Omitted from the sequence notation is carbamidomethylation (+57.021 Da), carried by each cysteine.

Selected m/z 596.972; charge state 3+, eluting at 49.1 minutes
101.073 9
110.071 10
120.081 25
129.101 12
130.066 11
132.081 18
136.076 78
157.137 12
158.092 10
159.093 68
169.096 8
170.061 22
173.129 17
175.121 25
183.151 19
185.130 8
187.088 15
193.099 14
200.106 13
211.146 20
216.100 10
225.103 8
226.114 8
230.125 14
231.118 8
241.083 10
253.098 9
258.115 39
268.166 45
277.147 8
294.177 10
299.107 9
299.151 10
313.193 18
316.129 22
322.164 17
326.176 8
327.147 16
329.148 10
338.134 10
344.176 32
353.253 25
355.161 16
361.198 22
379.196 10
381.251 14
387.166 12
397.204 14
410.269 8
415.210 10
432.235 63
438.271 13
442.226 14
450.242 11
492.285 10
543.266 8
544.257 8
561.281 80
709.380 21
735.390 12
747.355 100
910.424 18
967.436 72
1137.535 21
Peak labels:
175.12,y1
361.20,y2
432.24,y3
561.28,y4
747.36,y5
910.42,y6
967.44,y7
1137.54,y9
185.13,b2
313.19,b3
442.23,b4
709.38,b7
158.09,y1-17
344.18,y2-17
415.21,y3-17
543.27,y4-18
544.26,y4-17
211.15,int. PL
268.17,int. PLG
316.13,int. WE
355.16,int. QEP
381.25,int. PLGL
387.17,int. WEA
397.20,int. EPLG
438.27,int. PLGLG
136.08,immonium Y
159.09,immonium W
ID: IAQEPLGLGYWEAWR
Posterior probability: 0.99
Mods: none
Chemical formula: C85H121N21O22
Calculated monoisotopic mass: 1787.8995 Da
Explained intensity: 63%
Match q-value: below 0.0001
Observed mass: 1787.894 Da
Order not fixed by the main ion series: I1-A2, P5-L6

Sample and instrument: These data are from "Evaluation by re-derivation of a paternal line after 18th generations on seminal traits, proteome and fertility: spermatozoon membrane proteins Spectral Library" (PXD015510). Sample organism: Oryctolagus cuniculus cuniculus. The study asks whether 18 generations of selection for daily growth in a paternal rabbit line changed seminal traits, seminal plasma and sperm proteome, and fertility, comparing two groups re-derived from vitrified embryos. This dataset is the spectral library for spermatozoon membrane proteins, built from a pool of all membrane samples. Conditions of this sample: strain: paternal line R; material: spermatozoa. The peptides come from proteins digested with trypsin. Spectra from TripleTOF 5600.